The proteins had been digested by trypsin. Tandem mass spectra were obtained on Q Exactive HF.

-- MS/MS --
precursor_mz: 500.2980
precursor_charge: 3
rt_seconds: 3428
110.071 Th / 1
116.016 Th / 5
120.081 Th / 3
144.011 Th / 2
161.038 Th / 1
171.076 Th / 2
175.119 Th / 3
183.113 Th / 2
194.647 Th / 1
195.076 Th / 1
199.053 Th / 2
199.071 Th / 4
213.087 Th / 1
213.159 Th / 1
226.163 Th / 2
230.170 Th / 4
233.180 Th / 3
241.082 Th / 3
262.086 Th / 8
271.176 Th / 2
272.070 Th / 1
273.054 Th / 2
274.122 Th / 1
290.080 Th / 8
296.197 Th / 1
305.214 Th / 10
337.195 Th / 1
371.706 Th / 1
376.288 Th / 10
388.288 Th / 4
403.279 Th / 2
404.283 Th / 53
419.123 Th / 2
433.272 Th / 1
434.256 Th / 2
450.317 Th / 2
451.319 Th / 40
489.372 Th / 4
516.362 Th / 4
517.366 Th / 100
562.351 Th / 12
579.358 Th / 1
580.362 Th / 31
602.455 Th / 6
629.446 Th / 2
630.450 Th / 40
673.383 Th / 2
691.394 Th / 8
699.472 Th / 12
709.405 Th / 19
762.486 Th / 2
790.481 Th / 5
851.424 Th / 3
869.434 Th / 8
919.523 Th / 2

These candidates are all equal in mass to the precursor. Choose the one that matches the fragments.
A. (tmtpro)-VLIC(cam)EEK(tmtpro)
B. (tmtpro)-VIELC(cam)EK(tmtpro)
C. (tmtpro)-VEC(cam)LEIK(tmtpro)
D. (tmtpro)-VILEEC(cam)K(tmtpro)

A, i.e. (tmtpro)-VLIC(cam)EEK(tmtpro).

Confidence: firm
Peak annotations:
226.163,y1²⁺
262.086,internal C(cam)E-CO
272.070,internal C(cam)E-H2O
274.122,internal IC(cam)
290.080,internal C(cam)E
305.214,whole tag
376.288,a1
404.283,b1
419.123,internal C(cam)EE
451.319,y1
489.372,a2
517.366,b2
562.351,y2-H2O
580.362,y2
602.455,a3
630.450,b3
691.394,y3-H2O
709.405,y3
762.486,a4
790.481,b4
851.424,y4-H2O
869.434,y4
919.523,b5